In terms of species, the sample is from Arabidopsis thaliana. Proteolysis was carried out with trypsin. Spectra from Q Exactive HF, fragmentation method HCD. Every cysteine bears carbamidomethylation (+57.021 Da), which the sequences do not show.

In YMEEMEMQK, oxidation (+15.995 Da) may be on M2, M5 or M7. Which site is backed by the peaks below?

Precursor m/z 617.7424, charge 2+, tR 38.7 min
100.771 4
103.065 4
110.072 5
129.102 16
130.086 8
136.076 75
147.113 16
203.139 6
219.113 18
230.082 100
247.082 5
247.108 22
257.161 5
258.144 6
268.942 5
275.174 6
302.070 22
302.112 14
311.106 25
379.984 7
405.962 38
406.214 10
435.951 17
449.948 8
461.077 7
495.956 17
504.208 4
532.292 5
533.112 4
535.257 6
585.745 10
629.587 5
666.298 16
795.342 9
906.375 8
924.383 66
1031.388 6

Checked against b2+ at 311.106, y5+ at 666.298 and y7+ at 924.383: M2 fits, no fit for M5. Ion evidence (b2+ at 311.106, y5+ at 666.298 and y7+ at 924.383) fits M2, not M7. The peptide is YM(+15.99)EEMEMQK; the site is M2.

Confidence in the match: 0.99
Peak labels:
147.113,y1+
275.174,y2+
406.214,y3+
535.257,y4+
666.298,y5+
795.342,y6+
924.383,y7+
311.106,b2+
129.102,y1-H2O+
130.086,y1-NH3+
257.161,y2-H2O+
258.144,y2-NH3+
906.375,y7-H2O+
247.108,b2-CH4SO+
585.745,p-CH4SO++
136.076,imm(Y)